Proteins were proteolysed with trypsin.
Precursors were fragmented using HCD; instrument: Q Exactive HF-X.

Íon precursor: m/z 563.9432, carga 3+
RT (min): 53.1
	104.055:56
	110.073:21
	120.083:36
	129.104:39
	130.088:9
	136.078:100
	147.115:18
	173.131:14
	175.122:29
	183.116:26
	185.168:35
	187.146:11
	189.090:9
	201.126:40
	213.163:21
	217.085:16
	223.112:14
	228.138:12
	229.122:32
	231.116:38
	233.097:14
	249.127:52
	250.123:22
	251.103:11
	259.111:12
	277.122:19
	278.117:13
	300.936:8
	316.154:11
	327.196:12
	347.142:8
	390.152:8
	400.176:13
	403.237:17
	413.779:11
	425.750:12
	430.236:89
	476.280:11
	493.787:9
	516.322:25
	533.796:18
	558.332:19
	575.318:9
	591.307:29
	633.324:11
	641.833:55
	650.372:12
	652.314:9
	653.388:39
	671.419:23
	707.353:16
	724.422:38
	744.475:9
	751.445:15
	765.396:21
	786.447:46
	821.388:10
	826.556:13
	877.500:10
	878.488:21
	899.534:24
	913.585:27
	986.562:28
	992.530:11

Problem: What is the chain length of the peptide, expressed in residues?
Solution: 14 residues in total.

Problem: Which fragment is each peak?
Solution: 175.122: y1 | 403.237: y3 | 516.322: y4 | 653.388: y5 | 327.196: y5²⁺ | 724.422: y6 | 476.280: y8²⁺ | 533.796: y9²⁺ | 591.307: y10²⁺ | 641.833: y11²⁺ | 707.353: y12²⁺ | 277.122: b2 | 633.324: y11-NH3²⁺ | 259.111: b2-H2O | 390.152: b3-H2O | 249.127: a2 | 104.055: immonium M | 110.073: immonium H | 120.083: immonium F

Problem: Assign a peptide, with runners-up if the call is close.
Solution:
  EFMTDDNLAHIIDR: 0.99

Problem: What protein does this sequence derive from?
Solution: GTP pyrophosphokinase (rsh, A0A1D2KV69, Brochothrix thermosphacta), residues 510 to 523.